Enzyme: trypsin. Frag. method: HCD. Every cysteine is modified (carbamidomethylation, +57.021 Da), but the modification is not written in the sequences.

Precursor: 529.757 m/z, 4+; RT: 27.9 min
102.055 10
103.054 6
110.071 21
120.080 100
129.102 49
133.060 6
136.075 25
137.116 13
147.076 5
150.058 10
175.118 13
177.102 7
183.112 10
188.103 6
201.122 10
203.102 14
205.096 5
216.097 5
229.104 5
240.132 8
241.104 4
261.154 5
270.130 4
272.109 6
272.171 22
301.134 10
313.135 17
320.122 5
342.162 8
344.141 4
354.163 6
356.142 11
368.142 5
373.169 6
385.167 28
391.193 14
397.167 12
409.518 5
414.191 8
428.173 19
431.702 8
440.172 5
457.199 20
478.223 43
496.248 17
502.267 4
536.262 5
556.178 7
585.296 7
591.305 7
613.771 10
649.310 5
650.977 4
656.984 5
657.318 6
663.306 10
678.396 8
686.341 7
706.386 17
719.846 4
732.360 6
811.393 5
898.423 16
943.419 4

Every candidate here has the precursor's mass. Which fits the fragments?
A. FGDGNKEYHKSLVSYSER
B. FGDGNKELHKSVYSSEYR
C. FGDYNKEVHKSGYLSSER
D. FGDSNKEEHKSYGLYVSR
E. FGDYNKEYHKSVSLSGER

It's C: FGDYNKEVHKSGYLSSER. Match counts for b and y ions: 5 for A, 4 for B, 9 for C, 4 for D and 4 for E.

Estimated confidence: 99%
Fragment assignments: 102.055 (immonium E) | 110.071 (immonium H) | 120.080 (immonium F) | 136.075 (immonium Y) | 175.118 (y1) | 177.102 (a2) | 205.096 (b2) | 320.122 (b3) | 354.163 (b6-H2O++) | 391.193 (y3) | 478.223 (y4) | 591.305 (y5) | 656.984 (y17+++) | 657.318 (y17+++ isotope) | 811.393 (y7) | 898.423 (y8)